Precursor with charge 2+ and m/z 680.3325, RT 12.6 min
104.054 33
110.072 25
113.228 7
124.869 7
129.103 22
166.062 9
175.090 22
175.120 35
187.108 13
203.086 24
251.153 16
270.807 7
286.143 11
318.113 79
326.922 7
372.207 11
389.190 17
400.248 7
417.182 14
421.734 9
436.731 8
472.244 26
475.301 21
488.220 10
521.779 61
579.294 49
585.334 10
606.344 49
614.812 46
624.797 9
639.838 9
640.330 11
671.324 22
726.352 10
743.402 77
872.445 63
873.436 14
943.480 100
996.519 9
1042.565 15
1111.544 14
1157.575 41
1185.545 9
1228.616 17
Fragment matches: 175.120 y1 +R | 475.301 y4 +TAK | 606.344 y5 +M | 743.402 y6 +H | 372.207 y6²⁺ | 872.445 y7 +E | 436.731 y7²⁺ | 943.480 y8 +A | 472.244 y8²⁺ | 521.779 y9²⁺ +V | 1157.575 y10 +D | 579.294 y10²⁺ | 1228.616 y11 +A | 614.812 y11²⁺ | 203.086 b2 +MA | 318.113 b3 +D | 417.182 b4 +V | 488.220 b5 +A | 1185.545 b11 | 175.090 a2 | 389.190 a4 | 671.324 prec-H2O²⁺ | 286.143 int. ADV | 104.054 Imm-M | 110.072 Imm-H
ID: MADVAEHMTAKR - 99%
Modified residues: none | Formula: C55H94N18O18S2 | Precursor mass error: +5.1 ppm | Intensity explained: 81% | Bond coverage: 9 of 11 | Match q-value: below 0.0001 | Protein match: Uncharacterized protein (C3Y92_14270, A0A4P6HMP6) | Location: 80-91 | Observed mass: 1358.650 Da

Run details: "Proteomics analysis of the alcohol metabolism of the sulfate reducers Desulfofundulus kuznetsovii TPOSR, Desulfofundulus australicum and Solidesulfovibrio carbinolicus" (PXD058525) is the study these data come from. The sample: material: cells; genotype: wild type; treatment: electron donor: methanol; dose: 20 mM; medium: sulfate basal medium with cobalt and vitamin B12; time: mid-exponential phase. The digesting enzyme was trypsin. How were the spectra acquired? On Orbitrap Exploris 480, using HCD.